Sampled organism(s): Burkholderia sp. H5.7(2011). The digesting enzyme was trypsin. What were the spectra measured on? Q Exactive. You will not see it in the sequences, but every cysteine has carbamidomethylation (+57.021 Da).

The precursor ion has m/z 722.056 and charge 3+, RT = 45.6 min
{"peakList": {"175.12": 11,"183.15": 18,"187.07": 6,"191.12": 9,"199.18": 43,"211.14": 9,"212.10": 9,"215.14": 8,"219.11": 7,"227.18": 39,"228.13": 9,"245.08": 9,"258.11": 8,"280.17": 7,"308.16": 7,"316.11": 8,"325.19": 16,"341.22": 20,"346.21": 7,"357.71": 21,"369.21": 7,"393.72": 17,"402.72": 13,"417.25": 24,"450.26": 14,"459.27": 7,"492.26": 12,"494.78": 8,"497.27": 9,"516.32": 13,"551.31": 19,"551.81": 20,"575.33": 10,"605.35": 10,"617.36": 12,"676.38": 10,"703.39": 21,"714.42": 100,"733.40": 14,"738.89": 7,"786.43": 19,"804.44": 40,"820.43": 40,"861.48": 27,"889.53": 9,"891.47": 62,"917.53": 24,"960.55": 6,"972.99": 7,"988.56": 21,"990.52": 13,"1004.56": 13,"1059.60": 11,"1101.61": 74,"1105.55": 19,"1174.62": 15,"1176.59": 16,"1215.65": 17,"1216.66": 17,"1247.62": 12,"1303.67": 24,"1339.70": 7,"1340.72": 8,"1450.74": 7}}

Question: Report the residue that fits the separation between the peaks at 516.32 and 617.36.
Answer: The gap equals 101.04 and corresponds to threonine (T), which has a residue mass of 101.05.

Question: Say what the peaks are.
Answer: 346.21 y3 +QAK, 417.25 y4 +A, 516.32 y5 +V, 617.36 y6 +T, 714.42 y7 +P, 357.71 y7^2, 861.48 y8 +F, 990.52 y9 +E, 1105.55 y10 +D, 1176.59 y11 +A, 1247.62 y12 +A, 575.33 b5, 703.39 b6 +Q, 804.44 b7 +T, 402.72 b7^2, 917.53 b8 +L, 459.27 b8^2, 988.56 b9 +A, 494.78 b9^2, 1059.60 b10 +A, 1174.62 b11 +D, 1303.67 b12 +E, 1450.74 b13 +F, 786.43 b7-18, 393.72 b7-18^2, 450.26 b8-18^2, 889.53 a8, 187.07 int(AD), 191.12 int(FA-28), 215.14 int(TL), 219.11 int(FA), 245.08 int(DE), 258.11 int(AAD), 316.11 int(ADE), 369.21 int(PTVA), 497.27 int(PTVAQ)

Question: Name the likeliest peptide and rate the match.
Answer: SRFALQTLAADEFPTVAQAK
Probability correct: 99%

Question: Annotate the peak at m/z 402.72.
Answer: The ion observed at m/z 402.72 is b7^2. It represents the first 7 residues (SRFALQT), charge 2+.

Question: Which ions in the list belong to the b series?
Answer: b5, b6, b7, b8, b9, b10, b11, b12 and b13.

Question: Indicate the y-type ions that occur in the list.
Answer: y3, y4, y5, y6, y7, y8, y9, y10, y11 and y12.